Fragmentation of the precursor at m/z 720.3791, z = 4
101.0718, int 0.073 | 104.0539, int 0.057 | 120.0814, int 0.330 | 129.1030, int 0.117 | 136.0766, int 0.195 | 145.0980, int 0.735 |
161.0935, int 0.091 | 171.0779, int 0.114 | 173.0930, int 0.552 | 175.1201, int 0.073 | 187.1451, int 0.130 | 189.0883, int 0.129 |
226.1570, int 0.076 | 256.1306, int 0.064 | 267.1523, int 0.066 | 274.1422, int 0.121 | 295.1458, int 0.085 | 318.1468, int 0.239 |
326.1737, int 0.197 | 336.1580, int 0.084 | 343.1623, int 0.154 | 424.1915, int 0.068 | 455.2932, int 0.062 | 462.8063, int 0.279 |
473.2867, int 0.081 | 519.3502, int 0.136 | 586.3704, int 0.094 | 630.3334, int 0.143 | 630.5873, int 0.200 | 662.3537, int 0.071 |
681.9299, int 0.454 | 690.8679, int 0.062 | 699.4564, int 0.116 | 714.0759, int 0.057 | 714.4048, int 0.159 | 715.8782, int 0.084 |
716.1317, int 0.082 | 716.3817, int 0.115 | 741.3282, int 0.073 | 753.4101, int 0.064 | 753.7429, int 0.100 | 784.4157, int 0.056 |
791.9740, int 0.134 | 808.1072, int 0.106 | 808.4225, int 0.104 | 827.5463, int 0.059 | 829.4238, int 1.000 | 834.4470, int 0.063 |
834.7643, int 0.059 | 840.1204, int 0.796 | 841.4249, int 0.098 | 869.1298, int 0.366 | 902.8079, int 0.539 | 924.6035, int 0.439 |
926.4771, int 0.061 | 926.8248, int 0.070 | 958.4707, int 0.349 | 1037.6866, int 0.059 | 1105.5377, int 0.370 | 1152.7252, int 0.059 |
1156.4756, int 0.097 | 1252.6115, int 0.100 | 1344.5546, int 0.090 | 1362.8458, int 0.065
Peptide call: TATSPYGRDESMGYPLDLPKLLAQVR (99%)
PTMs: none | Theoretical neutral mass: 2877.4695 Da | Precursor mass error: +6.2 ppm | From protein: Ketoisovalerate oxidoreductase subunit VorA (DEACI_0622, A0A8S0XAK0) | Protein positions: 142-167
Annotation: 101.0718: immonium Q, 104.0539: immonium M, 136.0766: immonium Y, 145.0980: a2, 173.0930: b2, 175.1201: y1, 226.1570: internal PK, 256.1306: b3-H2O, 274.1422: b3, 318.1468: internal PYG, 326.1737: internal PLD, 343.1623: b4-H2O, 462.8063: y8(2+), 473.2867: y4, 519.3502: y9(2+), 586.3704: y5, 681.9299: y12(2+), 699.4564: y6, 715.8782: parent-H2O(4+), 716.1317: parent-NH3(4+), 716.3817: parent-NH3(4+) isotope, 753.4101: y20(3+), 753.7429: y20(3+) isotope, 791.9740: y14(2+), 827.5463: y7, 840.1204: y22(3+), 869.1298: y23(3+), 902.8079: y24(3+), 924.6035: y8, 926.4771: y25(3+), 1037.6866: y9, 1152.7252: y10, 1362.8458: y12
Probably co-isolated: STFFEPEELWR [z=2] - 189.0883: b2, 336.1580: b3, 829.4238: y6, 958.4707: y7, 1105.5377: y8, 1252.6115: y9

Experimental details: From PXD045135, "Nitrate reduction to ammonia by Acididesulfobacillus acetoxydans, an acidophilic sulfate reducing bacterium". Material from Acididesulfobacillus acetoxydans was analysed. Sample conditions: strain: DSM 29876; material: cells; medium: anoxic basal medium with glycerol and yeast extract; time: mid-exponential phase; treatment: sulfate as electron acceptor (20 mM sulfate). The sample was digested using trypsin. Spectra were acquired by HCD fragmentation; the instrument was Orbitrap Exploris 480.